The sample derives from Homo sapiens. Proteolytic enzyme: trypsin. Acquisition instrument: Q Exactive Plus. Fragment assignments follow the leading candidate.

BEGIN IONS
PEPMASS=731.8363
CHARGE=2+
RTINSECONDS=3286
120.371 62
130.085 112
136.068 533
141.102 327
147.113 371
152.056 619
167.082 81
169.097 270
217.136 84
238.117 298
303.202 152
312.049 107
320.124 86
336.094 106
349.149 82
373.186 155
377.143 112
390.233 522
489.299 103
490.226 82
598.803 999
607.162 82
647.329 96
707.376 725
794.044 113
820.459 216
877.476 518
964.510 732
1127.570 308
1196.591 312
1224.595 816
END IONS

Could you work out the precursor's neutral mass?
The m/z less the proton mass (1.00728), all multiplied by 2, is 1461.658 Da.

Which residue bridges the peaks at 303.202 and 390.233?
The two peaks differ by 87.031; this matches serine (S), residue mass 87.032.

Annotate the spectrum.
147.113,y1+ +K
303.202,y3+ +GV
390.233,y4+ +S
489.299,y5+ +V
707.376,y7+ +SM
820.459,y8+ +L
877.476,y9+ +G
964.510,y10+ +S
1127.570,y11+ +Y
169.097,b2+ +AP
336.094,b3+ +S(+79.97)
130.085,y1-NH3+
1196.591,y12-H3PO4+
598.803,y12-H3PO4++
647.329,y13-H3PO4++
238.117,b3-H3PO4+
141.102,a2+

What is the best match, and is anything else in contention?
- APS(+79.97)YSGLSMVSGVK (confidence 0.99)

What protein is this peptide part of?
Spastin (SPAST, Q9UBP0), residues 266 to 279.

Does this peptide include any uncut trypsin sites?
The peptide contains none.